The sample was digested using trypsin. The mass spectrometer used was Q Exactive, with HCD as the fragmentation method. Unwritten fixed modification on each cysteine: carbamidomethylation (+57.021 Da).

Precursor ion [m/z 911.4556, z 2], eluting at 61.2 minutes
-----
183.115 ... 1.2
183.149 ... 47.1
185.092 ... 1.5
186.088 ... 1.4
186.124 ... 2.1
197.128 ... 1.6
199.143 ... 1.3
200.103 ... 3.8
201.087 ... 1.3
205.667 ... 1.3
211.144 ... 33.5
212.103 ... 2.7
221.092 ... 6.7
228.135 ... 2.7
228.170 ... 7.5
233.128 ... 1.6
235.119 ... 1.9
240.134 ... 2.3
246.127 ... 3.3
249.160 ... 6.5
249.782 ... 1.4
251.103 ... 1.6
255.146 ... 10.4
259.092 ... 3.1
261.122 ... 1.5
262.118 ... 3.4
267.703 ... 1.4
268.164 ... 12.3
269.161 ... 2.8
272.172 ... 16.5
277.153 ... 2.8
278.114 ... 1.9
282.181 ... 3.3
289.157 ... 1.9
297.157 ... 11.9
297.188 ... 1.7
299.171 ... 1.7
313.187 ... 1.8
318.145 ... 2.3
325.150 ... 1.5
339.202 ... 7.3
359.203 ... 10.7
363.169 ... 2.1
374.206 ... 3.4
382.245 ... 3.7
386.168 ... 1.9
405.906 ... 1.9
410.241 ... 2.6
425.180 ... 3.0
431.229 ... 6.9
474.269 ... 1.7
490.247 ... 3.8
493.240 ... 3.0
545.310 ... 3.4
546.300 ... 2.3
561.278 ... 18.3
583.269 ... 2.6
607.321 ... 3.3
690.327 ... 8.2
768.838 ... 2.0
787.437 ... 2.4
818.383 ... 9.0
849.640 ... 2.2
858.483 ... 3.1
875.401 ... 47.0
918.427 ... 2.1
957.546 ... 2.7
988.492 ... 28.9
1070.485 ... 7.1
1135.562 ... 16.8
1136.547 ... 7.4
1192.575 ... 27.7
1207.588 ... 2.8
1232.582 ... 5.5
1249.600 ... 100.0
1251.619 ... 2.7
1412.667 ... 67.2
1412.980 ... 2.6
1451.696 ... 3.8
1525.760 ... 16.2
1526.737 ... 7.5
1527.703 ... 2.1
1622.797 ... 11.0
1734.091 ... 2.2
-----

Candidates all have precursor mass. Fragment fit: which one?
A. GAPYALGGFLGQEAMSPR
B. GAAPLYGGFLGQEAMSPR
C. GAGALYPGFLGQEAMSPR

B

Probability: 99%
Assignments: y12 = 1249.600 | y13 = 1412.667 | int. PL-CO = 183.149 | y8 = 875.401 | int. PL = 211.144 | y9 = 988.492 | y11 = 1192.575 | y5 = 561.278 | y10 = 1135.562 | y2 = 272.172 | y14 = 1525.760 | b4 = 297.157 | y15 = 1622.797 | y3 = 359.203 | y2-NH3 = 255.146 | y7 = 818.383 | y6 = 690.327 | int. PLYG = 431.229 | int. YG = 221.092 | int. LY-CO = 249.160 | y12-NH3 = 1232.582 | b3 = 200.103 | y4 = 490.247 | a5 = 382.245 | int. PLY = 374.206 | int. GGF = 262.118 | int. APL = 282.181 | int. YGGF = 425.180 | a4 = 269.161 | int. LY = 277.153 | b5 = 410.241 | int. AAP = 240.134 | int. GQEA = 386.168 | int. YGG = 278.114 | int. LGQ = 299.171 | int. SP = 185.092 | int. GQ = 186.088 | int. EA = 201.087